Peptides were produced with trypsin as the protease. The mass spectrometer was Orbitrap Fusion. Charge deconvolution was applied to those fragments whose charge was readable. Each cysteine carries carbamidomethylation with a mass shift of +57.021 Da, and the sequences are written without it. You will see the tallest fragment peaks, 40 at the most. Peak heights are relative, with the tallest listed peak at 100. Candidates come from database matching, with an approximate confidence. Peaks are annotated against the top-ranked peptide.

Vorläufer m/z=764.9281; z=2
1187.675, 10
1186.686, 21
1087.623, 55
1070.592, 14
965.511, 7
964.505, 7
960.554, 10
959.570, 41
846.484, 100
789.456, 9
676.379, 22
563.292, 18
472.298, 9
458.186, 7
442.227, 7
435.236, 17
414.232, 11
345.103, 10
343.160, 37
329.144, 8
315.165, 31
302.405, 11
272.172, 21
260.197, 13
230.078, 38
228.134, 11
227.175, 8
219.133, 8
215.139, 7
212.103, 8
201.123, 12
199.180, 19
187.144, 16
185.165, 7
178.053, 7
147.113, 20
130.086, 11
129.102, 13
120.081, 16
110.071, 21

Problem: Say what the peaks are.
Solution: 272.172 = y2 | 435.236 = y3 | 563.292 = y4 | 676.379 = y5 | 789.456 = y6 | 846.484 = y7 | 959.570 = y8 | 1087.623 = y9 | 1186.686 = y10 | 230.078 = b3 | 343.160 = b4 | 442.227 = b5 | 1070.592 = y9-NH3 | 315.165 = a4 | 414.232 = a5 | 199.180 = LL-CO internal | 227.175 = LL internal | 228.134 = VQ internal

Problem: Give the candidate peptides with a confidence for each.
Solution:
#1 GGDIVQLGLLQYPR - 0.99

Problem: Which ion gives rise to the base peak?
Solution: At m/z 846.484: y7, corresponding to the last 7 residues (GLLQYPR), charge 1+.

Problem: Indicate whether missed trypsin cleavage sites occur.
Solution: Missed sites: 0.

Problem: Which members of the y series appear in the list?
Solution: y2, y3, y4, y5, y6, y7, y8, y9 and y10.